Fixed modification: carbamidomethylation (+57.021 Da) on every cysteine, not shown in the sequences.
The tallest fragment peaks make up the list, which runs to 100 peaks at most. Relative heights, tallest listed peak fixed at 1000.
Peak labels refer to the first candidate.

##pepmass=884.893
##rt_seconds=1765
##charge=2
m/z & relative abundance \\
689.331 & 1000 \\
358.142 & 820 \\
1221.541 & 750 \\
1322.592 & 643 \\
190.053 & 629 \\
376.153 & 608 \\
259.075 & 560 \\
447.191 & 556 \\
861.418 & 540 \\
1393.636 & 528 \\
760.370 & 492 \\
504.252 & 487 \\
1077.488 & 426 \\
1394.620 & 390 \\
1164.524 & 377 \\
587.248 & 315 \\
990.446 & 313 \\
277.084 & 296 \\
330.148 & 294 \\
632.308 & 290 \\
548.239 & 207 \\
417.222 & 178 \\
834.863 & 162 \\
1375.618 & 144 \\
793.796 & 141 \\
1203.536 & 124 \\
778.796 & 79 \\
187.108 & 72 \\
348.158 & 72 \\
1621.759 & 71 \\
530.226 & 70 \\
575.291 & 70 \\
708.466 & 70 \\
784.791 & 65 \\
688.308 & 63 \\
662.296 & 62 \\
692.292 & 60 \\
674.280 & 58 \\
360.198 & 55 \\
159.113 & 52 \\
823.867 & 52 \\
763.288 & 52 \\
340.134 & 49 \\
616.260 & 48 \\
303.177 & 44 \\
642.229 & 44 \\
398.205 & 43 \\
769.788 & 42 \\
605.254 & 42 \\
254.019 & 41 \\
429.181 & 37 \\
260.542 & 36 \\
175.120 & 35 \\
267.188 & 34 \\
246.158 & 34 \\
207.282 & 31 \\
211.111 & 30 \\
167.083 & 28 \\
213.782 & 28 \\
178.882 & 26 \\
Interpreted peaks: [(159.113, "int. SV-CO"), (175.120, "y1"), (187.108, "int. SV"), (190.053, "b1"), (246.158, "y2"), (259.075, "b2-H2O"), (277.084, "b2"), (303.177, "y3"), (348.158, "a3"), (358.142, "b3-H2O"), (360.198, "y4"), (376.153, "b3"), (417.222, "y5"), (429.181, "b4-H2O"), (447.191, "b4"), (504.252, "y6"), (530.226, "b5-H2O"), (548.239, "b5"), (575.291, "y7"), (587.248, "b6-H2O"), (605.254, "b6"), (632.308, "y8"), (674.280, "b7-H2O"), (688.308, "y17-H2O(2+)"), (689.331, "y9"), (692.292, "b7"), (760.370, "y10"), (861.418, "y11"), (1077.488, "y13"), (1164.524, "y14"), (1203.536, "y15-H2O"), (1221.541, "y15"), (1322.592, "y16"), (1375.618, "y17-H2O"), (1393.636, "y17")]
Candidate: [+42.0106]-M[+15.9949]SVATGSSETAGGASGGGAR - firm
PTMs: acetylation on the N-terminus and oxidation on M1
Calculated mass: 1767.7694 Da
Matched intensity: 83%
Bonds covered: 18 of 19

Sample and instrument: Sample source (organism): Homo sapiens. The proteins underwent trypsin digestion. Fragmentation used: HCD.